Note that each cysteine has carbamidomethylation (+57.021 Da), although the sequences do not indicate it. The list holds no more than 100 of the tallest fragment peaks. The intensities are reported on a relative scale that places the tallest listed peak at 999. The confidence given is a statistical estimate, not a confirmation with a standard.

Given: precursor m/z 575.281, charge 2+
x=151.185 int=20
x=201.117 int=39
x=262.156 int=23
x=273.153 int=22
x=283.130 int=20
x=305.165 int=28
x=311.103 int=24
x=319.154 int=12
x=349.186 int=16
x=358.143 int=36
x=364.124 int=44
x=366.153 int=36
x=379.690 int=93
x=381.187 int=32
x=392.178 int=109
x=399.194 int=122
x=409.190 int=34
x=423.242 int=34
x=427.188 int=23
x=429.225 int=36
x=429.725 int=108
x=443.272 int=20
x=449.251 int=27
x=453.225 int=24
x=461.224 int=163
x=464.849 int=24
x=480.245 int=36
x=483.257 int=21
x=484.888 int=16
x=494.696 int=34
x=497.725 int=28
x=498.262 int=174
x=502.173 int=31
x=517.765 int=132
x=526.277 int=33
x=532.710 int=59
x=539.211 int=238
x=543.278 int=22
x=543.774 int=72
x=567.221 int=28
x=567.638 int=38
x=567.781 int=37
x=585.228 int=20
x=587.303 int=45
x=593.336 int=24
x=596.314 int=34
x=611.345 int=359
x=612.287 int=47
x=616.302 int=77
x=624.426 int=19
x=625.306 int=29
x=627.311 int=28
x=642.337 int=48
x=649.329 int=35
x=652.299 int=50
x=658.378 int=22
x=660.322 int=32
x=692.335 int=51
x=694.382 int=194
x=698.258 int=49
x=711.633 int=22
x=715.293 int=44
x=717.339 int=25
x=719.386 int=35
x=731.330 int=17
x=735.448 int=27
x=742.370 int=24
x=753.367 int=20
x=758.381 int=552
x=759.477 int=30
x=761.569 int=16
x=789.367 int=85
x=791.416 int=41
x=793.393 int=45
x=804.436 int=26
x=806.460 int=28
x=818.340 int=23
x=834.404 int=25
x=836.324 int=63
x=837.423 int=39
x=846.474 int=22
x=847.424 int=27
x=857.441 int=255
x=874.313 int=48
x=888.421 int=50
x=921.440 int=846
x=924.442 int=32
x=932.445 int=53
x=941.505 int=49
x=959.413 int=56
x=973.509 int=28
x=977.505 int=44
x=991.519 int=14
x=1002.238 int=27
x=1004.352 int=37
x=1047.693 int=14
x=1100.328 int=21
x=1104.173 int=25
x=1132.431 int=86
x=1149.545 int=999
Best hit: DLYM[Oxidation]IVHDK
Confidence in the match: 99%
Calculated monoisotopic mass: 1148.5536 Da | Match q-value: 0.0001 | Protein's organism: Periconia digitata | Residues the ladder does not order: D8-K9
Fragment matches:
* 311.103 = YM[Oxidation] internal
* 379.690 = y6++
* 381.187 = y3-H2O
* 392.178 = b3
* 399.194 = y3
* 429.225 = y7-CH4SO++
* 461.224 = y7++
* 498.262 = y4
* 517.765 = y8++
* 539.211 = b4
* 543.278 = p-CH4SO++
* 593.336 = y5-H2O
* 611.345 = y5
* 652.299 = b5
* 694.382 = y6-CH4SO
* 758.381 = y6
* 857.441 = y7-CH4SO
* 888.421 = b7
* 921.440 = y7
* 1149.545 = p

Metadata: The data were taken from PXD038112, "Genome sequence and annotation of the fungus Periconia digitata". The sample analysed here came from Periconia digitata. Sample conditions: strain: Y3 (CNCM I-4278); material: mycelium. The proteins were cleaved with trypsin. The mass spectrometer used for acquisition was timsTOF Pro.